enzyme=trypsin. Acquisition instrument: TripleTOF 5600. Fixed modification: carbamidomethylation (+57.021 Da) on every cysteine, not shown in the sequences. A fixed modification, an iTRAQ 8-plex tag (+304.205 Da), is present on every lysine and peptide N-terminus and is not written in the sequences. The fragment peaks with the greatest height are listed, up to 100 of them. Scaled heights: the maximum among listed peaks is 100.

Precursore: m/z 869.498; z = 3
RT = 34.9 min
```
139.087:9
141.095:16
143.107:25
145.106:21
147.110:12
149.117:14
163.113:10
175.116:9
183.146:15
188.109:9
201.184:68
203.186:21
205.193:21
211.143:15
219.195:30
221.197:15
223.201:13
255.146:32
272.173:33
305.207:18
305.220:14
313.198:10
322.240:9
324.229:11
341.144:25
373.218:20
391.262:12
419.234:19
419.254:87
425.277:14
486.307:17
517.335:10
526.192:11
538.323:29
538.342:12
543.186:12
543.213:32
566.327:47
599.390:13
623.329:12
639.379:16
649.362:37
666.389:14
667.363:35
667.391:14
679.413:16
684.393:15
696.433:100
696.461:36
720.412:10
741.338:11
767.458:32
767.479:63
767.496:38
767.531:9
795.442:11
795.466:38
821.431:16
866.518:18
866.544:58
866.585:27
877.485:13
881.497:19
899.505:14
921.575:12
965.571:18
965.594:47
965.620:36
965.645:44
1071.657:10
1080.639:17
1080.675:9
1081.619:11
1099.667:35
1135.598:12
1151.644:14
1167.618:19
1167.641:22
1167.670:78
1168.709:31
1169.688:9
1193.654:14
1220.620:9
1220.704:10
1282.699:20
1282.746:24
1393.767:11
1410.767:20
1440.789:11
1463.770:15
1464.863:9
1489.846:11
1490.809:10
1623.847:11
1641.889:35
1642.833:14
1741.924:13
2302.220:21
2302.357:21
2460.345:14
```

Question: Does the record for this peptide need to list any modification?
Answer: None.

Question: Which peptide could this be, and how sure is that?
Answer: NFTKPQDSDVVAPLITPR, probability 99%

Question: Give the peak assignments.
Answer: 175.116 -> y1; 211.143 -> internal PL; 255.146 -> y2-NH3; 272.173 -> y2; 324.229 -> internal PLI; 341.144 -> internal PQD; 373.218 -> y3; 391.262 -> a1; 419.254 -> b1; 425.277 -> internal PLIT; 486.307 -> y4; 538.323 -> a2; 566.327 -> b2; 599.390 -> y5; 639.379 -> a3; 649.362 -> b3-H2O; 667.363 -> b3; 679.413 -> y6-NH3; 696.433 -> y6; 720.412 -> b7 2+; 767.479 -> y7; 821.431 -> b9 2+; 866.544 -> y8; 965.620 -> y9; 1080.639 -> y10; 1099.667 -> b4; 1167.670 -> y11; 1282.699 -> y12; 1410.767 -> y13; 1490.809 -> y14-NH3; 1623.847 -> b9-H2O; 1641.889 -> b9

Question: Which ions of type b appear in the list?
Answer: b1, b2, b3, b4, b7 and b9.